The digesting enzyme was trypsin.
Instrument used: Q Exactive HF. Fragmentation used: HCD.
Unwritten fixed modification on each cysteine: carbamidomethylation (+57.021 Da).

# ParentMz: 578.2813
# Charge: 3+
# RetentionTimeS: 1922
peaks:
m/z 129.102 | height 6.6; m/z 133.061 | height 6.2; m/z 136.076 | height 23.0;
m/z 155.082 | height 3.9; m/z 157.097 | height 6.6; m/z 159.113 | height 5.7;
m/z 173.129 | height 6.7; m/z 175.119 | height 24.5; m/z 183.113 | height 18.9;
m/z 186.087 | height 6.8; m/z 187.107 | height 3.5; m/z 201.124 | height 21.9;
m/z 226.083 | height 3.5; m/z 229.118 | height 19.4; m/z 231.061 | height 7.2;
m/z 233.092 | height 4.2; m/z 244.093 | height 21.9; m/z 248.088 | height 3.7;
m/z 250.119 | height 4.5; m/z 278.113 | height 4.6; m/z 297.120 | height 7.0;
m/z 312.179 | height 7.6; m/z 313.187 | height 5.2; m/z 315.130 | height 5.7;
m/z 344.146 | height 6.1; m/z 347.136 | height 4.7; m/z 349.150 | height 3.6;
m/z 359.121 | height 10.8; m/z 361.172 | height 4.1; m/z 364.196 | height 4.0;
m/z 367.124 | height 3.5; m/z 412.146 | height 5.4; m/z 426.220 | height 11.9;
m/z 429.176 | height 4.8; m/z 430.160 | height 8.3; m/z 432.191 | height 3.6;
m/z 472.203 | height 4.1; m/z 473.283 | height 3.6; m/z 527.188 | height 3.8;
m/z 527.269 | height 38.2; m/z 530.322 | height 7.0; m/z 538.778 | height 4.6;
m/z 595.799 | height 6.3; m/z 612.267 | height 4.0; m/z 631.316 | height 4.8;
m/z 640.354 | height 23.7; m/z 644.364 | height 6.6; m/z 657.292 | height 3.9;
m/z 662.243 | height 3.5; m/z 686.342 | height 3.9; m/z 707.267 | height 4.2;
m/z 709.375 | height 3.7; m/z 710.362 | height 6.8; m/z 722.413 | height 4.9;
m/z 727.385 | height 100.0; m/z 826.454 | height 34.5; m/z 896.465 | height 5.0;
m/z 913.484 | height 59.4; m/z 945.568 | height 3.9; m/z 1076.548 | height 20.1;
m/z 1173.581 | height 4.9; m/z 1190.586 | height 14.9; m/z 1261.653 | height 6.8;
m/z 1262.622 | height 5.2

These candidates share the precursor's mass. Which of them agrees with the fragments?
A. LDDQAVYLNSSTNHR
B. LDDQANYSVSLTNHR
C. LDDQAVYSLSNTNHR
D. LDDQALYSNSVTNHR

B. Matched ions (b and y): 11 for A, 17 for B, 11 for C and 11 for D.

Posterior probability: 99%
Peak annotations: 175.119 (y1), 312.179 (y2), 426.220 (y3), 527.269 (y4), 640.354 (y5), 727.385 (y6), 364.196 (y6 2+), 826.454 (y7), 913.484 (y8), 1076.548 (y9), 538.778 (y9 2+), 1190.586 (y10), 595.799 (y10 2+), 631.316 (y11 2+), 229.118 (b2), 344.146 (b3), 472.203 (b4), 709.375 (y6-H2O), 710.362 (y6-NH3), 896.465 (y8-NH3), 686.342 (y12-H2O 2+), 201.124 (a2), 159.113 (int. SV-CO), 186.087 (int. AN), 187.107 (int. SV), 231.061 (int. DD), 244.093 (int. DQ), 250.119 (int. NY-CO), 278.113 (int. NY), 315.130 (int. DQA), 349.150 (int. ANY), 359.121 (int. DDQ), 429.176 (int. DQAN), 430.160 (int. DDQA), 136.076 (immonium Y)